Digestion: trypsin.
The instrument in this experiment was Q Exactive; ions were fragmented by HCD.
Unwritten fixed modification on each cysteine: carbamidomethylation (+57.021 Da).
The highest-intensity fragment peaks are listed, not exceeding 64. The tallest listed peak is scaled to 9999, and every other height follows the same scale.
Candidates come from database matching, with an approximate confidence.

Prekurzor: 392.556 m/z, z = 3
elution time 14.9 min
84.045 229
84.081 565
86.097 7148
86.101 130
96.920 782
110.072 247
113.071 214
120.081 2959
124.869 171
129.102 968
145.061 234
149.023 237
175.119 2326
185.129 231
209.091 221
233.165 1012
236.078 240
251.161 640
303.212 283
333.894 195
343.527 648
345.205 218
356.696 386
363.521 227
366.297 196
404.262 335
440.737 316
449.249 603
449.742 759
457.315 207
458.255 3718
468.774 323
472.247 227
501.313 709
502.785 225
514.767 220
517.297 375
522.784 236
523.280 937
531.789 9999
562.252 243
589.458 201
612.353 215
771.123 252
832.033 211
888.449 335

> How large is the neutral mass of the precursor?
1174.646 Da, from (m/z − 1.00728) × 3.

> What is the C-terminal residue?
Residue: arginine (R).

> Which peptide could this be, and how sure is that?
LFEREPTKR, probability 0.99

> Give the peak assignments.
84.05: immonium E-H2O, 84.08: immonium K-NH3, 86.10: immonium L/I, 120.08: immonium F, 175.12: y1+, 233.17: a2+, 251.16: y4++, 303.21: y2+, 404.26: y3+, 449.25: y7-H2O++, 449.74: y7-NH3++, 458.26: y7++, 501.31: y4+, 522.78: y8-H2O++, 523.28: y8-NH3++, 531.79: y8++, 612.35: y5-H2O+